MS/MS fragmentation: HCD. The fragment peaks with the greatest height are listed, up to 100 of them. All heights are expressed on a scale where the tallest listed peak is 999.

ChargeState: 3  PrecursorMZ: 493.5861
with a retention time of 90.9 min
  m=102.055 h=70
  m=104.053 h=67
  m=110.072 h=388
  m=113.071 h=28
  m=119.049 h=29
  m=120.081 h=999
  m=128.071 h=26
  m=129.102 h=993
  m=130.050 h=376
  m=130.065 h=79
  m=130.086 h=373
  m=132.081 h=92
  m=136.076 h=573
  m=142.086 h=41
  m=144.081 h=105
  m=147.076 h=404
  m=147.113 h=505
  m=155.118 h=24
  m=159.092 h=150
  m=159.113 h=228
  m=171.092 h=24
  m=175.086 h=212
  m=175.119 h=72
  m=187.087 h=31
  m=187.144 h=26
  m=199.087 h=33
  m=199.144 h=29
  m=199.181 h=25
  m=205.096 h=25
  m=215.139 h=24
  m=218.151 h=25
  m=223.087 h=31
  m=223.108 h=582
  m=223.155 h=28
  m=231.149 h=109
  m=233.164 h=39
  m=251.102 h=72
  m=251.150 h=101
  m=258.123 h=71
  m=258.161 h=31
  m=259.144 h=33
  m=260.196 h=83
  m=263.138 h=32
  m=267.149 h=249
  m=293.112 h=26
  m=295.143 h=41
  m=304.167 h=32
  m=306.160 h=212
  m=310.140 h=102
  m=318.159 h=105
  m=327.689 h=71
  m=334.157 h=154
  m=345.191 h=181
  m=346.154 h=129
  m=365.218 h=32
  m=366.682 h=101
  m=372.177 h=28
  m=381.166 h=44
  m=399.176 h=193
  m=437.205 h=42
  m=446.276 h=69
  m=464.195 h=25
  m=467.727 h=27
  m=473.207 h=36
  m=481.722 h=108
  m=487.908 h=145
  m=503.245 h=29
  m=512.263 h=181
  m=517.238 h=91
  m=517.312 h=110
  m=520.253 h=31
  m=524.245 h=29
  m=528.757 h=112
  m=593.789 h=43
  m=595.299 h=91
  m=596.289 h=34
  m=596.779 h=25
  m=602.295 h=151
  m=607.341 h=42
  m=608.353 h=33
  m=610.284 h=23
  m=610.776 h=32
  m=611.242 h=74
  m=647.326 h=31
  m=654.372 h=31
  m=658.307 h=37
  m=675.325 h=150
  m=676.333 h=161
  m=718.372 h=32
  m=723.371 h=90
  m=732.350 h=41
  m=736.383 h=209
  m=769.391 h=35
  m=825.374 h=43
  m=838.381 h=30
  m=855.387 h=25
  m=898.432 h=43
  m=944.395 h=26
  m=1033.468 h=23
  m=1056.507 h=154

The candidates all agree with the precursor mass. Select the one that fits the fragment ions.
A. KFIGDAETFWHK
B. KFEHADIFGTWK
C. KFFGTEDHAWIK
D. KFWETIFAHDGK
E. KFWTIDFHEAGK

Answer: C

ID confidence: 0.99
Annotated peaks: 120.081 -> immonium F; 129.102 -> y1-18; 147.113 -> y1; 110.072 -> immonium H; 130.086 -> y1-17; 1056.507 -> y9; 602.295 -> y10^2; 159.092 -> immonium W; 487.908 -> precursor-17^3; 528.757 -> y9^2; 517.312 -> y4; 481.722 -> b8^2; 517.238 -> b9^2; 260.196 -> y2; 327.689 -> y5^2; 102.055 -> immonium E; 446.276 -> y3; 825.374 -> b7; 898.432 -> y7; 658.307 -> b11-17^2; 473.207 -> b8-17^2; 769.391 -> y6; 259.144 -> b2-17; 654.372 -> y5; 258.161 -> b2-18; 1033.468 -> b9; 610.284 -> b10^2